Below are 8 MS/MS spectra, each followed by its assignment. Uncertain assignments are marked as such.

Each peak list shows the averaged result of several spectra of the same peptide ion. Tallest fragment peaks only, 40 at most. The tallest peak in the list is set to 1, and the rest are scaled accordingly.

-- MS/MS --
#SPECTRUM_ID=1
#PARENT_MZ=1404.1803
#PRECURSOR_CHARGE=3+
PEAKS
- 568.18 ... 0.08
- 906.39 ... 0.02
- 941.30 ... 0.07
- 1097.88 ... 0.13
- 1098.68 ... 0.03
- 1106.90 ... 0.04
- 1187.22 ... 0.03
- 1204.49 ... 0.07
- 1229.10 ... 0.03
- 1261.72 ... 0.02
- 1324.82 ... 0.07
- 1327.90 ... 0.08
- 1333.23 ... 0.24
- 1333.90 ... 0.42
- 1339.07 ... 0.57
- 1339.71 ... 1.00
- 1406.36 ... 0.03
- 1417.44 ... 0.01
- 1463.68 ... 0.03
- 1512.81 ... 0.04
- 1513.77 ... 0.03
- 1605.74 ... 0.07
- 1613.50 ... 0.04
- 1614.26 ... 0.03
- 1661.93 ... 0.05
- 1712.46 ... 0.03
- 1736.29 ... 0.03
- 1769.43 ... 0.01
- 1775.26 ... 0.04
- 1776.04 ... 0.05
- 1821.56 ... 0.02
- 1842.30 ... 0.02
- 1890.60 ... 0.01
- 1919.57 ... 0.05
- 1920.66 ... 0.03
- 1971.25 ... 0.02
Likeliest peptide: (me2)-GMDVDEDDS(ph)DDDEEEDS(ph)EDEEEEETPK(ac)K(ac)PEPINK
Estimated probability: 0.40
Other contenders: (me2)-GMDVDEDDS(ph)DDDEEEDSEDEEEEET(ph)PK(ac)KPEPINK(ac) (confidence 0.25); (me2)-GMDVDEDDS(ph)DDDEEEDS(ph)EDEEEEETPK(ac)KPEPINK(ac) (confidence 0.10); (me2)-GMDVDEDDS(ph)DDDEEEDS(ph)EDEEEEETPKK(ac)PEPINK(ac) (confidence 0.10); anything else (confidence 0.15)
Too few site-determining ions to place the modification firmly.
Identified fragments for the first candidate: 568.18 = y9²⁺; 941.30 = y15²⁺; 1097.88 = y18-H3PO4²⁺; 1187.22 = b10; 1333.23 = y21²⁺; 1406.36 = y23-H3PO4²⁺; 1417.44 = b12; 1463.68 = y24-H3PO4²⁺; 1512.81 = y24²⁺; 1605.74 = y13-NH3; 1919.57 = b16; 1920.66 = b16 M+1

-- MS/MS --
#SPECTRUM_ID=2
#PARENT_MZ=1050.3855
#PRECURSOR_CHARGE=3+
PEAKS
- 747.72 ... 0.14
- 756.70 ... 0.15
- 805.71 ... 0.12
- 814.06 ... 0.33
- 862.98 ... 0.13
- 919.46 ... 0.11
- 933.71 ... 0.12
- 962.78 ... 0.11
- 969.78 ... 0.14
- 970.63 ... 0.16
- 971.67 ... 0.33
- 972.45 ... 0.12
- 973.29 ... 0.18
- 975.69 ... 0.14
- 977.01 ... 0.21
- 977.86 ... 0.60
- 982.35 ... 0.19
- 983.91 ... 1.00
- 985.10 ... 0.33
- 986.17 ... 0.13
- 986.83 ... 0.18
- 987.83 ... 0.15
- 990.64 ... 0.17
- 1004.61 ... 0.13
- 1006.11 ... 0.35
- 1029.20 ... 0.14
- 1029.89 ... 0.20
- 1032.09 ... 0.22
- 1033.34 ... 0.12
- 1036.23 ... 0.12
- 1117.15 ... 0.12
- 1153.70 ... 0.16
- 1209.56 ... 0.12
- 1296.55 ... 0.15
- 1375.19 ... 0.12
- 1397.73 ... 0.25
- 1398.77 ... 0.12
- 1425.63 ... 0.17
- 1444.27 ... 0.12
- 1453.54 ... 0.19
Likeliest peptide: (me2)-TQTEEEAEHES(ph)DDDESM(ox)GGEEEEEAGK(me2)
Estimated probability: 0.50
Other contenders: (me2)-T(ph)QTEEEAEHESDDDESM(ox)GGEEEEEAGK(me2) (confidence 0.20); (me2)-TQT(ph)EEEAEHESDDDESM(ox)GGEEEEEAGK(me2) (confidence 0.20)
Too few site-determining ions to place the modification firmly.
Identified fragments for the first candidate: 747.72 = b12²⁺; 805.71 = b13²⁺; 814.06 = b14-H3PO4²⁺; 862.98 = b14²⁺; 969.78 = y17²⁺; 1117.15 = b20-H3PO4²⁺; 1153.70 = y21-H3PO4²⁺; 1209.56 = y11; 1296.55 = y12; 1375.19 = b24-H3PO4²⁺; 1397.73 = y25-H3PO4²⁺; 1425.63 = y13

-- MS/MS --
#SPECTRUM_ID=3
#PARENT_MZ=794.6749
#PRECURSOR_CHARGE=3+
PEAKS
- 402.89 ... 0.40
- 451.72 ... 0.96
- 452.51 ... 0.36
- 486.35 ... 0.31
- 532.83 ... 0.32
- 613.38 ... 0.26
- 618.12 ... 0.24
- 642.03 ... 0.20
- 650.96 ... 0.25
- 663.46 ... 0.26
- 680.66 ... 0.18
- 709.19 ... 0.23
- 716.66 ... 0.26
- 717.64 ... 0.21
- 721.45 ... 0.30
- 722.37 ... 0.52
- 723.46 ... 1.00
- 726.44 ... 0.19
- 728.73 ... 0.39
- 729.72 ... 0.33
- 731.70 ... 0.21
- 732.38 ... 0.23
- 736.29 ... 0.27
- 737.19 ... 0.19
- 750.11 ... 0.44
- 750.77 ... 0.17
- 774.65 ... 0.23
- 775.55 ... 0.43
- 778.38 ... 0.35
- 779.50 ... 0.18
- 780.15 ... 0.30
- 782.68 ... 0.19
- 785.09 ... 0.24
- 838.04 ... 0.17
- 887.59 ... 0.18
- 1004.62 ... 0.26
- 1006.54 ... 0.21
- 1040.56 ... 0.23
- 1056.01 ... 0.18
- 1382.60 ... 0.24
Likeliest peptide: (me2)-LSSS(ph)PQC(cam)TLSGSS(ph)PPVGS(ph)LPK(me2)
Estimated probability: 0.15
Other contenders: (me2)-LSSSPQC(cam)TLS(ph)GSS(ph)PPVGS(ph)LPK(me2) (confidence 0.05); (me2)-LSS(ph)S(ph)PQC(cam)TLSGSSPPVGS(ph)LPK(me2) (confidence 0.05); (me2)-LS(ph)SS(ph)PQC(cam)TLSGSSPPVGS(ph)LPK(me2) (confidence 0.05); anything else (confidence 0.70)
Too few site-determining ions to place the modification firmly.
Identified fragments for the first candidate: 402.89 = y8-H3PO4²⁺; 451.72 = y8²⁺; 486.35 = y9-H3PO4²⁺; 642.03 = y12-H2O²⁺; 650.96 = y12²⁺; 709.19 = y14-H3PO4²⁺; 731.70 = b13-H2O²⁺; 838.04 = y15²⁺ or b15²⁺; 887.59 = b16²⁺; 1382.60 = b13-H3PO4

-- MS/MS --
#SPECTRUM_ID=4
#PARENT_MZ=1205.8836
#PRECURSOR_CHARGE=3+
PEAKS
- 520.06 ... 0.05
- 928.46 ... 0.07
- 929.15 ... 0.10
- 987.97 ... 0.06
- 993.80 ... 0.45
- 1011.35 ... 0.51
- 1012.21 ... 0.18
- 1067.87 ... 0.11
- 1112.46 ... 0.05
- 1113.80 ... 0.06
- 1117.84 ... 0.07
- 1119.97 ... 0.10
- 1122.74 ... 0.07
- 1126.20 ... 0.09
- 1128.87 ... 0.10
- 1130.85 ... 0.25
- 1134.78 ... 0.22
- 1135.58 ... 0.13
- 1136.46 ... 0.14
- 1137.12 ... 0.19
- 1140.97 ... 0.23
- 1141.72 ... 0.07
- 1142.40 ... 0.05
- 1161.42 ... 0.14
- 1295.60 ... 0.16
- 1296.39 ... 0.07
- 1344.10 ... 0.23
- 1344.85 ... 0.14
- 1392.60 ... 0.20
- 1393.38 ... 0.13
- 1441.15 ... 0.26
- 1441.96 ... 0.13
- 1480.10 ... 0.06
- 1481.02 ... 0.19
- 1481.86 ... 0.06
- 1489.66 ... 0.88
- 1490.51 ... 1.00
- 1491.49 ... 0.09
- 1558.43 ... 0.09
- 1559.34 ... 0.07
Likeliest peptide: (me2)-STS(ph)SS(ph)PPPPPPSSSLPQQEQEQDQ(deam)QQLPLRR
Estimated probability: 0.15
Other contenders: (me2)-S(ph)TSSS(ph)PPPPPPSSSLPQQEQEQDQ(deam)QQLPLRR (confidence 0.15); (me2)-ST(ph)SSS(ph)PPPPPPSSSLPQQEQEQDQ(deam)QQLPLRR (confidence 0.10); (me2)-STSS(ph)S(ph)PPPPPPSSSLPQQEQEQDQ(deam)QQLPLRR (confidence 0.10); anything else (confidence 0.50)
Too few site-determining ions to place the modification firmly.
Identified fragments for the first candidate: 928.46 = b9-H3PO4; 929.15 = b8 or y24³⁺; 993.80 = y26³⁺; 1011.35 = y16²⁺; 1067.87 = y17²⁺; 1295.60 = y22²⁺; 1344.10 = y23²⁺; 1392.60 = y24²⁺; 1441.15 = y25²⁺; 1489.66 = y26²⁺

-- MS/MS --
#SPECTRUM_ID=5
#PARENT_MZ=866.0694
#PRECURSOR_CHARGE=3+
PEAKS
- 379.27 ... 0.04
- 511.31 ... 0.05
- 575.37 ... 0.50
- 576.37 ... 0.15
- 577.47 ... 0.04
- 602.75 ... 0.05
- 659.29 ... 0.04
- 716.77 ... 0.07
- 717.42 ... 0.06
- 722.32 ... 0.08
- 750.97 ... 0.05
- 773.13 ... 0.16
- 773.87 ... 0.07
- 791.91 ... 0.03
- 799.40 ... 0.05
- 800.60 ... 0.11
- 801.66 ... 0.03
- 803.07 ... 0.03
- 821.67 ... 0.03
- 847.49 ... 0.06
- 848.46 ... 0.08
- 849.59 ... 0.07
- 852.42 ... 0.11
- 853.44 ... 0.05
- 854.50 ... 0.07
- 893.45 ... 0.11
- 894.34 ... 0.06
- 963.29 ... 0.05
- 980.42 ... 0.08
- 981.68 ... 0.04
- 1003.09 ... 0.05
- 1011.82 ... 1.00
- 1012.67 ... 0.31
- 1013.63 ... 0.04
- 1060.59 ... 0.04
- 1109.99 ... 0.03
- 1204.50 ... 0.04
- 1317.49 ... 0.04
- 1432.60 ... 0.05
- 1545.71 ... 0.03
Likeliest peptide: (ac)-M(ox)ISRSY(ph)TNLLDLASGNFPVM(ox)GR
Estimated probability: 0.55
Other contenders: (ac)-M(ox)ISRS(ph)YTNLLDLASGNFPVM(ox)GR (confidence 0.15); (ac)-M(ox)IS(ph)RSYTNLLDLASGNFPVM(ox)GR (confidence 0.10); (ac)-M(ox)ISRSYT(ph)NLLDLASGNFPVM(ox)GR (confidence 0.10)
Too few site-determining ions to place the modification firmly.
Identified fragments for the first candidate: 379.27 = y3; 575.37 = y5; 576.37 = y5 M+1; 602.75 = b9²⁺; 659.29 = b10²⁺; 716.77 = b11²⁺; 722.32 = y6; 773.13 = b12²⁺; 893.45 = y8; 894.34 = y8 M+1; 980.42 = y9; 1011.82 = b17²⁺; 1204.50 = b9; 1317.49 = b10; 1432.60 = b11; 1545.71 = b12

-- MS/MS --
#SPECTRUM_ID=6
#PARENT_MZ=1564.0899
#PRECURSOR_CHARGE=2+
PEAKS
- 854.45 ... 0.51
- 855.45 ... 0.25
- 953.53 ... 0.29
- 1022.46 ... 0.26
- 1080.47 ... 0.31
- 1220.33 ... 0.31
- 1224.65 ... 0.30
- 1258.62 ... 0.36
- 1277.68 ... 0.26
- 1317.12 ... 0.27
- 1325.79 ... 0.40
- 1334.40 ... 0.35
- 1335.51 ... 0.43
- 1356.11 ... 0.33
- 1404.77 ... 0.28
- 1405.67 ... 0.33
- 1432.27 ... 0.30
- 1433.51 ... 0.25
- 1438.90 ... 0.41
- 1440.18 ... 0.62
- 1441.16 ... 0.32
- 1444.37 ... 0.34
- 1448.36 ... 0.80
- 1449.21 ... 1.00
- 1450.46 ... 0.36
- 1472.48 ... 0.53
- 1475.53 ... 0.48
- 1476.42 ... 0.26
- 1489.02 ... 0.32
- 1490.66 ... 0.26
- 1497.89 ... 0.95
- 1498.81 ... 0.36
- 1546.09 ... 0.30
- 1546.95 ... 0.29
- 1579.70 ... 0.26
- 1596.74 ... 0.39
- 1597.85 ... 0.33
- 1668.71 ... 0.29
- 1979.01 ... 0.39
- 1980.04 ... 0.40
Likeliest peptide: (me2)-VHDDDEDVS(ph)S(ph)EDENETHNSNAVYYK(me2)
Estimated probability: 0.90
Identified fragments: 854.45 = b7; 953.53 = b8; 1022.46 = b9-H3PO4; 1224.65 = y10; 1317.12 = y21²⁺; 1325.79 = y22-H3PO4²⁺; 1432.27 = y23²⁺; 1579.70 = y13-NH3; 1596.74 = y13; 1597.85 = y13 M+1

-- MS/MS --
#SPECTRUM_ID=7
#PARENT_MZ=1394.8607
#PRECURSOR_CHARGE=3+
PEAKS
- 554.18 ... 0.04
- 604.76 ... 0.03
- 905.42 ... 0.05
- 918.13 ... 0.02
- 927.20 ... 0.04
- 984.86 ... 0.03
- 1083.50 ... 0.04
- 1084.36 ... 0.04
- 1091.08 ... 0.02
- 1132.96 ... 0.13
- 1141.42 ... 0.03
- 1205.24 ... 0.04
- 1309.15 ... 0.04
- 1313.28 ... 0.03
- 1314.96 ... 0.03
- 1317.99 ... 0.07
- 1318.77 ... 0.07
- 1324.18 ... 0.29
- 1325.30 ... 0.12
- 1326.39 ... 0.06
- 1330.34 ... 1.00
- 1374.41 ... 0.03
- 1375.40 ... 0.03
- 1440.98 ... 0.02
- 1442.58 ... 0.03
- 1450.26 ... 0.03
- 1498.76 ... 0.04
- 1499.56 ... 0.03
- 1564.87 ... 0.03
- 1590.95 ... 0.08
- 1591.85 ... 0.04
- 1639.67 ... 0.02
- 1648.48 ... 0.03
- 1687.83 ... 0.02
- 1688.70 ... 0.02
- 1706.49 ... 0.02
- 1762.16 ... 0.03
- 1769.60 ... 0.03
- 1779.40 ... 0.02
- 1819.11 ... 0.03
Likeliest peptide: (me2)-GMDVDEDDS(ph)DDDEEEDSEDEEEEET(ph)PK(me2)KPEPINK(me2)
Estimated probability: 0.60
Other contenders: (me2)-GMDVDEDDS(ph)DDDEEEDS(ph)EDEEEEETPK(me2)KPEPINK(me2) (confidence 0.25); anything else (confidence 0.15)
Too few site-determining ions to place the modification firmly.
Identified fragments for the first candidate: 905.42 = b8; 918.13 = y15-H3PO4²⁺; 1083.50 = y18-H3PO4²⁺; 1132.96 = y18²⁺; 1318.77 = y11-H3PO4; 1440.98 = y23²⁺; 1498.76 = y24²⁺; 1590.95 = y26-H3PO4²⁺; 1639.67 = y26²⁺; 1648.48 = y27-H3PO4²⁺; 1706.49 = b15-H3PO4; 1819.11 = y29²⁺

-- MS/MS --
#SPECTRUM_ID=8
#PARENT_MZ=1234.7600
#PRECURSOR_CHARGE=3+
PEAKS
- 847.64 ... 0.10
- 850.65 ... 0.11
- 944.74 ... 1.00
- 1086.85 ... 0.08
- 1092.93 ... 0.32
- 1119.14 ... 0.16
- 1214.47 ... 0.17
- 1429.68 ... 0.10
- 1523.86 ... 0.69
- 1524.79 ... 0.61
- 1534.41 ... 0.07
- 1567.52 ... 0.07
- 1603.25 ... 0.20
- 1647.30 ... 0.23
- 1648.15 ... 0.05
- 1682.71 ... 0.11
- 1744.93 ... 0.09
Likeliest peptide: (me2)-DAPAES(ph)DAEEEAEDDDNEGDDSDNESK(ac)SEET(ph)K
Estimated probability: 0.25
Other contenders: anything else (confidence 0.75)
Identified fragments: 847.64 = y15-H3PO4²⁺; 850.65 = b16-H3PO4²⁺; 944.74 = y16-H2O²⁺ or y16-NH3²⁺; 1567.52 = b14; 1647.30 = y29-H3PO4²⁺; 1682.71 = b15; 1744.93 = y30²⁺

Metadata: The material is from Arabidopsis thaliana. Fragmented by CID. Fragment m/z values are accurate only to about 0.5.